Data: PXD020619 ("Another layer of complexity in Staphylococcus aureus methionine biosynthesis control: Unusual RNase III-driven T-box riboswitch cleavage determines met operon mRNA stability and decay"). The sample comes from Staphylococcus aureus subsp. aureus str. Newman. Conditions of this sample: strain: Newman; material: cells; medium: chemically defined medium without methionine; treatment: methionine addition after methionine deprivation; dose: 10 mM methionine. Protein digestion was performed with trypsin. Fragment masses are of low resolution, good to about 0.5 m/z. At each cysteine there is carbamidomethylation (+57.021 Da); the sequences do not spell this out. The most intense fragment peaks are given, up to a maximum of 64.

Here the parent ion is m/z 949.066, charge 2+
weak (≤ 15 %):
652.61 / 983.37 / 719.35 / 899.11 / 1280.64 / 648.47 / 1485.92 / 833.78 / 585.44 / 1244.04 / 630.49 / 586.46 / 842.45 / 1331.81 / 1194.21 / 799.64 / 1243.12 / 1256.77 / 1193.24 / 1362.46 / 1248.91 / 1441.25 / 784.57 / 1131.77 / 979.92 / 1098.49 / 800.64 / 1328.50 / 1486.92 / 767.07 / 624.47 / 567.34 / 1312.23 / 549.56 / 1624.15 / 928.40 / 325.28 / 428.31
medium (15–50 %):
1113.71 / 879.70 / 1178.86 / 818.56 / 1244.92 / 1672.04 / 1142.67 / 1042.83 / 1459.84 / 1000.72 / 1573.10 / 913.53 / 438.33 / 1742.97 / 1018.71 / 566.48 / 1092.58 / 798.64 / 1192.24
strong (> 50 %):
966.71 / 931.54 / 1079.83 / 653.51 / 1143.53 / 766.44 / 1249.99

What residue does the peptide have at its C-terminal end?
Lysine, i.e. K.

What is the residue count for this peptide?
Residue count: 18.

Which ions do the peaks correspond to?
y9	966.71
b9	931.54
y10	1079.83
y6	653.51
y7	766.44
y12	1249.99
b11-H2O	1113.71
y8	879.70
y11	1178.86
b8	818.56
b12	1244.92
b16	1672.04
b14	1459.84
b10-H2O	1000.72
b15	1573.10
b9-H2O or y17(2+)	913.53
y4	438.33
b17	1742.97
b10	1018.71
y5	566.48
b7	719.35
b6	648.47
b6-H2O	630.49
b13	1331.81
b11	1131.77
y5 isotope	567.34
y5-NH3	549.56
y3	325.28

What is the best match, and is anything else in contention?
AYTAQIAVLSILSQIVAK[Label:13C(6)15N(2)]
Confidence in the match: firm

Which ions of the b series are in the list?
b6, b7, b8, b9, b10, b11, b12, b13, b14, b15, b16 and b17.

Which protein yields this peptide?
Glutamine--fructose-6-phosphate aminotransferase [isomerizing] (glmS, P64227), residues 402 to 419.

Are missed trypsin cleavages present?
None were missed.

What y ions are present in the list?
y3, y4, y5, y6, y7, y8, y9, y10, y11 and y12.